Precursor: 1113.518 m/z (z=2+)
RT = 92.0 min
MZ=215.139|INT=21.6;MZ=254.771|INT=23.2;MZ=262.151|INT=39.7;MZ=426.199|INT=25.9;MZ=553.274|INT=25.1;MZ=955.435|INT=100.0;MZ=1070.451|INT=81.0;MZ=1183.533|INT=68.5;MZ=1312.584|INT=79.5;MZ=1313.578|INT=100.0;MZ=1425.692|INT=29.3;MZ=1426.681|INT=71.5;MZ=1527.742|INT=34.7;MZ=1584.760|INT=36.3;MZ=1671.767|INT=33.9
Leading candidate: LEDPTSGTIEIDGMDVSGFSR (prob. 0.90)
Formula: C93H148N24O37S
Explained intensity: 71%
Source protein: ABC transporter ATP-binding protein (MLI01_17740, A0A4Y4B7W5)
Neutral mass: 2225.021 Da
Labelled peaks: y2 at 262.151, y5 at 553.274, y9 at 955.435, y10 at 1070.451, y11 at 1183.533, y12 at 1312.584, y13 at 1425.692, a2 at 215.139, y12 isotope at 1313.578

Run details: Source species: Microbacterium sp. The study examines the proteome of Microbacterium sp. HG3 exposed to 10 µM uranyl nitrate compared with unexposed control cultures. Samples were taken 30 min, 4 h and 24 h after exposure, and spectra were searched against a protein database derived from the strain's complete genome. Experimental condition: strain: HG3. The peptides result from digestion with trypsin. What were the spectra measured on? Q Exactive HF.